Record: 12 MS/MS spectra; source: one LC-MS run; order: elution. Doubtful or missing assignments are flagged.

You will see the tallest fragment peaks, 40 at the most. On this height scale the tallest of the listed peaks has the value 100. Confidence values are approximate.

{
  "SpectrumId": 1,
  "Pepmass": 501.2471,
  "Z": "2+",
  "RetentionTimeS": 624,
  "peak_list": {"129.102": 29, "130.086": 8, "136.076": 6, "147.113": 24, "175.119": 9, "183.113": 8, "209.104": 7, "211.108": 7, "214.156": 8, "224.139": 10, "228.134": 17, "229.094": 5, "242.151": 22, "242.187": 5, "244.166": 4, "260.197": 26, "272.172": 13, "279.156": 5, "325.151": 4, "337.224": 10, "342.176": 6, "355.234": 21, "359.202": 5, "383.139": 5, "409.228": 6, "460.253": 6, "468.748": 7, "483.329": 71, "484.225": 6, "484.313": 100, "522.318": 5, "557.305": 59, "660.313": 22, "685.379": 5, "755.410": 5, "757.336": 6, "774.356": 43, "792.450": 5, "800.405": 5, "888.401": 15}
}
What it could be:
  LNNCPTSPR (confidence 0.90)
Annotation:
mz,ion
175.12,y1
211.11,b2-NH3
228.13,b2
272.17,y2
279.16,y5²⁺
325.15,b3-NH3
342.18,b3
359.20,y3
460.25,y4
557.31,y5
660.31,y6
757.34,y7-NH3
774.36,y7
888.40,y8

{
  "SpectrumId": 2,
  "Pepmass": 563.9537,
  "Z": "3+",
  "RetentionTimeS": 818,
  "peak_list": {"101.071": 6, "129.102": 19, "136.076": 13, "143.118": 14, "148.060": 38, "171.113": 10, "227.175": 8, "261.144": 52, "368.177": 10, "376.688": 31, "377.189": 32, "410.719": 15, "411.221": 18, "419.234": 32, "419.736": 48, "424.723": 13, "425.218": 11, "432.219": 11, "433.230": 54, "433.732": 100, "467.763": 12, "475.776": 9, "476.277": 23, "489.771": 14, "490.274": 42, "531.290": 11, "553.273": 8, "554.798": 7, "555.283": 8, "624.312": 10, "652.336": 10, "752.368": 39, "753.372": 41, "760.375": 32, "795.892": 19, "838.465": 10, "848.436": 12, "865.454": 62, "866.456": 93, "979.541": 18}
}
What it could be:
  VASEEASSHQLFKEK (confidence 0.60)
Annotation:
mz,ion
101.07,immonium Q
129.10,y1-H2O
143.12,a2
171.11,b2
652.34,y11²⁺
760.38,y13²⁺
795.89,y14²⁺

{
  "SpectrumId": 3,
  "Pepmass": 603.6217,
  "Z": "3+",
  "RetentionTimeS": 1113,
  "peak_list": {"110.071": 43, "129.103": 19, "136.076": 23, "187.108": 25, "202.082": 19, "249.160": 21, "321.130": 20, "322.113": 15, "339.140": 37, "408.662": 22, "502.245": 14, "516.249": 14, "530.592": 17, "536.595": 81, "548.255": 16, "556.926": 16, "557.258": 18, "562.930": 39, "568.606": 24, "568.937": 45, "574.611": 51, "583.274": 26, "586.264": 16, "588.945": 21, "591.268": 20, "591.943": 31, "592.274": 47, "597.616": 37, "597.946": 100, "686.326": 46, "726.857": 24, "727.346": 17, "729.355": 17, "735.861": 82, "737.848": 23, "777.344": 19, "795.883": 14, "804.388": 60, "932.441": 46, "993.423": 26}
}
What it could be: unassigned

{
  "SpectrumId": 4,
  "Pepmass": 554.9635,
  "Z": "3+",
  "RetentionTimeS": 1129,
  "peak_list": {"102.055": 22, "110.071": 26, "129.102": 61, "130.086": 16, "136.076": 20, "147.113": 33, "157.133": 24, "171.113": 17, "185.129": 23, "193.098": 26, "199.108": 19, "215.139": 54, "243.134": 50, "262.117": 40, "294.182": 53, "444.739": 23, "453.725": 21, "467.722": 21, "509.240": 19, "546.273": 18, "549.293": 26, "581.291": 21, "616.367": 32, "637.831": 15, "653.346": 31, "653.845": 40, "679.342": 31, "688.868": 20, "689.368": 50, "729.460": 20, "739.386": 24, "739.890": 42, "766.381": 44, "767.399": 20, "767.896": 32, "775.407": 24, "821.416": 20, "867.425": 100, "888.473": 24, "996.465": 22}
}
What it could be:
  KPDGVENGHIGGILEK (confidence 0.85)
Modified residues: none
Annotation:
mz,ion
102.06,immonium E
110.07,immonium H
129.10,y1-H2O
130.09,y1-NH3
147.11,y1
467.72,b9²⁺
549.29,precursor-NH3³⁺
581.29,b12²⁺
616.37,y6
637.83,b13²⁺
653.35,y13-NH3²⁺
653.85,y13-NH3²⁺ isotope
729.46,y7
767.90,y15²⁺

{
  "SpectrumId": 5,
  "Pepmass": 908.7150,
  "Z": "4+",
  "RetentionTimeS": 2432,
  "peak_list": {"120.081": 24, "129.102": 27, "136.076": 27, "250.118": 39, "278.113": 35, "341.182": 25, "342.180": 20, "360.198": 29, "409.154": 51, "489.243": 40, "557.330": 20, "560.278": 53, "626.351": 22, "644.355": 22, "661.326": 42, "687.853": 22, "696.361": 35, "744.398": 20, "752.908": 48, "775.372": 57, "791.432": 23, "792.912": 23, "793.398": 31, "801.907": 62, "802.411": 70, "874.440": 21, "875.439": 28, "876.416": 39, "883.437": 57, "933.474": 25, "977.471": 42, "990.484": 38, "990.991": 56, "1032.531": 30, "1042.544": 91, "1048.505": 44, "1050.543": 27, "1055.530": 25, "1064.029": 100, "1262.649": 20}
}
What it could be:
  VTDKLSFTGTINNLFDVYPDKTLATTNTAEAGGR picked at isotope +1 (confidence 0.99)
Modified residues: none
Annotation:
mz,ion
120.08,immonium F
136.08,immonium Y
341.18,int. PDK
342.18,int. INN
360.20,y4
489.24,y5
557.33,b5
560.28,y6
626.35,b6-H2O
644.36,b6
661.33,y7
687.85,b13-NH3²⁺
696.36,b13²⁺
744.40,b14-NH3²⁺
752.91,b14²⁺
775.37,y8
791.43,b7
792.91,y16-H2O²⁺
793.40,y16-NH3²⁺
801.91,y16²⁺
802.41,y16²⁺ isotope
874.44,y17-H2O²⁺
875.44,b8-NH3
876.42,y9
883.44,y17²⁺
933.47,b17²⁺
977.47,y10
990.48,y19²⁺
990.99,y19²⁺ isotope
1032.53,b10-H2O
1048.51,y11
1050.54,b10
1064.03,y20²⁺
1262.65,y13

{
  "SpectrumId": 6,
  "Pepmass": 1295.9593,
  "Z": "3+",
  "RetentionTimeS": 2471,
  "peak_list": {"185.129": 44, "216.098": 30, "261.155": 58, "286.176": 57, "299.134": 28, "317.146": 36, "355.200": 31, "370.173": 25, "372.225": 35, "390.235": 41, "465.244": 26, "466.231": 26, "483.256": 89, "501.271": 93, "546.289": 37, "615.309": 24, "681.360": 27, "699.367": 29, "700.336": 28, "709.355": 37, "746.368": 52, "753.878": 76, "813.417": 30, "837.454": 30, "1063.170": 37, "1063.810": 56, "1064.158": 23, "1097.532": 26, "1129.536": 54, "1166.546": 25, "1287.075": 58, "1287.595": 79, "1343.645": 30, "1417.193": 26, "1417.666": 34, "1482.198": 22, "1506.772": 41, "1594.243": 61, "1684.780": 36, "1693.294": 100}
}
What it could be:
  LATSQPTPQEFIGTNDTFGESGTPAQLMEKYGLDNK (confidence 0.90)
Modified residues: none
Annotation:
mz,ion
185.13,b2
216.10,int. SQ
261.16,y2
286.18,b3
299.13,int. TSQ-H2O
317.15,int. TSQ
355.20,b4-H2O
483.26,b5-H2O
501.27,b5
546.29,y5
681.36,b7-H2O
699.37,b7
700.34,int. PTPQEF
709.36,y6
753.88,y13²⁺
837.45,y7
1097.53,y9
1287.08,y24²⁺
1343.65,y25²⁺
1417.19,y26²⁺
1506.77,y13
1594.24,y29²⁺
1684.78,y31-NH3²⁺
1693.29,y31²⁺

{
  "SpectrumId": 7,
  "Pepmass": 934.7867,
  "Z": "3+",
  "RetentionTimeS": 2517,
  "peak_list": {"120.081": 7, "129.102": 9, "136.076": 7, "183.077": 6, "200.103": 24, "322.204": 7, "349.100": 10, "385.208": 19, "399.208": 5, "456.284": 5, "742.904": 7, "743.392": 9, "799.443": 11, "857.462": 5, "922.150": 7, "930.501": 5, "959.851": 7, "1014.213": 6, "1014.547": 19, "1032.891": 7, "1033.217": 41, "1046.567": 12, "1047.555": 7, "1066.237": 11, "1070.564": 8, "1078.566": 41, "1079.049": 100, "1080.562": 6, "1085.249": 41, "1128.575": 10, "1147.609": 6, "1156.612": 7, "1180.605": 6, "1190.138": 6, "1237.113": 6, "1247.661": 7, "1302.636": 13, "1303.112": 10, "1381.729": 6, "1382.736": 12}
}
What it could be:
  QMNC[+71.0371]VPGMITQFSFTPIKTTAEMR (confidence 0.60)
Annotation:
mz,ion
120.08,immonium F
1046.57,y9
1078.57,y19²⁺
1147.61,y10
1381.73,y12

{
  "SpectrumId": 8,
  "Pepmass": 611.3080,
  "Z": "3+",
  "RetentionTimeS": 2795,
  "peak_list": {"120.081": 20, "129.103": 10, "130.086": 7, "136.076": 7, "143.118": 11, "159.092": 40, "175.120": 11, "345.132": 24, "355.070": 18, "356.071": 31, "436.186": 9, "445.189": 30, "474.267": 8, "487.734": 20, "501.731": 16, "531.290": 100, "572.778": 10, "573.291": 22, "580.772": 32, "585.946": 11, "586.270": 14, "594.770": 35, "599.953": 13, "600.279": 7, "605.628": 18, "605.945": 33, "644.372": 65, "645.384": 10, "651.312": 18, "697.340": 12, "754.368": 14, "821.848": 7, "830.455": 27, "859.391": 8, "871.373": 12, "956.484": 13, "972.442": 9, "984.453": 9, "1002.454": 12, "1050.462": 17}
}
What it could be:
  NPINPDLSLWLGGIER with a calcium ion in place of two protons (+37.947 Da) (unlocalised) (confidence 0.40)
Annotation:
mz,ion
159.09,immonium W
175.12,y1
474.27,y4
531.29,y5
573.29,y15³⁺
605.63,precursor-NH3³⁺
644.37,y6
697.34,y12²⁺
754.37,y13²⁺
830.46,y7
871.37,b8-H2O
984.45,b9-H2O
1002.45,b9

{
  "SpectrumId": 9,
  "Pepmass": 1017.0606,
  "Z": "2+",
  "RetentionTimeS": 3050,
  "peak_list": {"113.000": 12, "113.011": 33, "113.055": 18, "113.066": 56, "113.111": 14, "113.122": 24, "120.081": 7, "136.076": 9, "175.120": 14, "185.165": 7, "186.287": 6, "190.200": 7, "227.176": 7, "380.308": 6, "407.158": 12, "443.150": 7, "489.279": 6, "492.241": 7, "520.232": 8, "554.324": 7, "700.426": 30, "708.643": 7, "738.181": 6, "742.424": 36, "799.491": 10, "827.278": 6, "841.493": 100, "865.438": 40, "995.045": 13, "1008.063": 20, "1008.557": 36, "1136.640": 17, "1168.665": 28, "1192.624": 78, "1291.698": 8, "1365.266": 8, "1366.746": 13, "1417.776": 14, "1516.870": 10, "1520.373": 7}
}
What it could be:
  LISLMGLDIVDVPGVTVNR and a sodium ion in place of a proton (+21.982 Da), position not fixed by the fragments (confidence 0.40)
Annotation:
mz,ion
175.12,y1
227.18,b2
489.28,y4
742.42,y7
841.49,y8
1008.06,precursor-H2O²⁺
1008.56,precursor-NH3²⁺
1168.67,y11
1192.62,b11
1291.70,b12

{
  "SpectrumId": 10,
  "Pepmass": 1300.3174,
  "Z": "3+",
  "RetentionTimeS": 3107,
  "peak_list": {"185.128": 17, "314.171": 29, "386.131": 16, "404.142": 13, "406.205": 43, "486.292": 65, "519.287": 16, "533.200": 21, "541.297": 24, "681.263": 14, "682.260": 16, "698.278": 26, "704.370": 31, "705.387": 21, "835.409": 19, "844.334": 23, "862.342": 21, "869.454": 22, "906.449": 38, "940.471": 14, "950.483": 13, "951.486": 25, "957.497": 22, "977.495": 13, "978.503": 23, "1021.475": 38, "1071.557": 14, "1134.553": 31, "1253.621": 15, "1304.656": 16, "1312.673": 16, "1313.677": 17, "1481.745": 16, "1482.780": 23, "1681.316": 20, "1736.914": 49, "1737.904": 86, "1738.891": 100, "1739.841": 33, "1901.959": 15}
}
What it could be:
  AIELNP(+15.99)GYVNAQLNLSTTYVNEGNGLIDAMNALGSSR picked at isotope +3 (confidence 0.90)
Modified residues: oxidation on P6
Annotation:
mz,ion
185.13,b2
314.17,b3
406.21,y4
519.29,y5
541.30,b5
704.37,y7
835.41,y8
906.45,y9
1021.48,y10
1134.55,y11
1304.66,y13

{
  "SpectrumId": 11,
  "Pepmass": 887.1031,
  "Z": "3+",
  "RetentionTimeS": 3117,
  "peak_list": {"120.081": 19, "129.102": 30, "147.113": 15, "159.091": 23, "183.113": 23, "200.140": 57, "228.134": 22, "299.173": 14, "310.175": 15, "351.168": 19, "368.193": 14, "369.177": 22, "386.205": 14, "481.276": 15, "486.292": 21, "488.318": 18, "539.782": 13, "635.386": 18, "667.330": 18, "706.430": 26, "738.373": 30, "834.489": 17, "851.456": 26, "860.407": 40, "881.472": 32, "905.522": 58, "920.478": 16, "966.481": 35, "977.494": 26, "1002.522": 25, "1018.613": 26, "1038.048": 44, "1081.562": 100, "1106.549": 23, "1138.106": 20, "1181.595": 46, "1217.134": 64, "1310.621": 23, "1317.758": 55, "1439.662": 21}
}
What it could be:
  IKEGTIYDWIEESQDLAEEVYK picked at isotope +1 (confidence 0.90)
Modified residues: none
Annotation:
mz,ion
129.10,y1-H2O
147.11,y1
159.09,immonium W
310.18,y2
667.33,y5
738.37,y6
851.46,y7
920.48,b8
966.48,y8
1106.55,b9
1310.62,y11
1439.66,y12

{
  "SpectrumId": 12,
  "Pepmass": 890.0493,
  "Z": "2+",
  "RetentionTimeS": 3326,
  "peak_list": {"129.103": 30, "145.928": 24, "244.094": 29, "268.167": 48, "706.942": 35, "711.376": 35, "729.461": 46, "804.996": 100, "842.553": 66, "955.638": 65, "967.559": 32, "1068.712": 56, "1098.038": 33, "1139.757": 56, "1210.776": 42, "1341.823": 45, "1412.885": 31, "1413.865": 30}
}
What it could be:
  GLPVAMAALLILNNKIK (confidence 0.99)
Modified residues: none
Annotation:
mz,ion
129.10,y1-H2O
268.17,b3
706.94,y13²⁺
711.38,b8
729.46,y6
805.00,y15²⁺
842.55,y7
955.64,y8
1068.71,y9
1139.76,y10
1210.78,y11
1341.82,y12
1412.89,y13

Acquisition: Organisms in this study: Cellulophaga lytica and Pseudosulfitobacter pseudonitzschiae. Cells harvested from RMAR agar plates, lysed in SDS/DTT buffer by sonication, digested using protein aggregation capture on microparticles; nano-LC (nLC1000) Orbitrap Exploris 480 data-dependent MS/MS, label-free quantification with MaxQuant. Conditions of this sample: material: cells from agar colonies; medium: RMAR agar (1.2% agar). Proteolysis: trypsin. Acquisition: HCD on Orbitrap Exploris 480.